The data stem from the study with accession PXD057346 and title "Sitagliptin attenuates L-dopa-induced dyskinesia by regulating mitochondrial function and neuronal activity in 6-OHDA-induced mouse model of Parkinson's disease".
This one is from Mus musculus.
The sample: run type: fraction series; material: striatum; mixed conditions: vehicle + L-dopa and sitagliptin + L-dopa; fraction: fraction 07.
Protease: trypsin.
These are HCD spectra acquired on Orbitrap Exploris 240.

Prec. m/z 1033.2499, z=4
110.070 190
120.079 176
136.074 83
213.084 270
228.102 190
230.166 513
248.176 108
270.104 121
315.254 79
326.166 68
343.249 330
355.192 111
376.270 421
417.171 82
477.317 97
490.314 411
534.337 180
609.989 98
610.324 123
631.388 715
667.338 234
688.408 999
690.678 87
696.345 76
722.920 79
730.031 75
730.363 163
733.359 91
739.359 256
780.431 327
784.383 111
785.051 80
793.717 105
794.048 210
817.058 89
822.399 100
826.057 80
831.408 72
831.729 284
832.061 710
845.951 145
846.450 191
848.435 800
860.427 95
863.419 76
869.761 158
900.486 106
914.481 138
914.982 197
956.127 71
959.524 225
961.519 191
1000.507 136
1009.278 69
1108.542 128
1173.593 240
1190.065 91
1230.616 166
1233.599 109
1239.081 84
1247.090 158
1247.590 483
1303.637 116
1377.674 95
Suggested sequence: [TMT6plex]-LFPSGLDQK[TMT6plex]DMHGDSEYNIM[Oxidation]FGPDIC[Carbamidomethyl]GPGTK[TMT6plex] (very strong)
Mass error: -12.1 ppm; Share of listed intensity explained: 81%; Cleavages seen: 23 of 30; Protein: Calreticulin (Calr, P14211); Taxon: Mus musculus; Order not fixed by the main ion series: P3-D7, Q8-K9, G13-D14, P23-D24
Ion assignments:
110.070 190 immonium H
120.079 176 immonium F
136.074 83 immonium Y
213.084 270 PD internal
228.102 190 none
230.166 513 cleaved tag
248.176 108 none
270.104 121 GPD internal
315.254 79 a1
326.166 68 PDI internal
343.249 330 b1
355.192 111 PSGL internal
376.270 421 y1
417.171 82 FGPD internal
477.317 97 y2
490.314 411 b2
534.337 180 y3
609.989 98 b12 3+
610.324 123 b12 3+ isotope
631.388 715 y4
667.338 234 b14 3+
688.408 999 y5
690.678 87 none
696.345 76 b15 3+
722.920 79 b9 2+
730.031 75 none
730.363 163 none
733.359 91 none
739.359 256 b16 3+
780.431 327 b10 2+
784.383 111 none
785.051 80 none
793.717 105 b17 3+
794.048 210 b17 3+ isotope
817.058 89 none
822.399 100 none
826.057 80 none
831.408 72 y6-NH3
831.729 284 b18 3+
832.061 710 b18 3+ isotope
845.951 145 b11 2+
846.450 191 b11 2+ isotope
848.435 800 y6
860.427 95 none
863.419 76 none
869.761 158 none
900.486 106 none
914.481 138 b12 2+
914.982 197 b12 2+ isotope
956.127 71 none
959.524 225 b7
961.519 191 y7
1000.507 136 b14 2+
1009.278 69 none
1108.542 128 b16 2+
1173.593 240 y9
1190.065 91 b17 2+
1230.616 166 y10
1233.599 109 none
1239.081 84 none
1247.090 158 b18 2+
1247.590 483 none
1303.637 116 b19 2+
1377.674 95 y11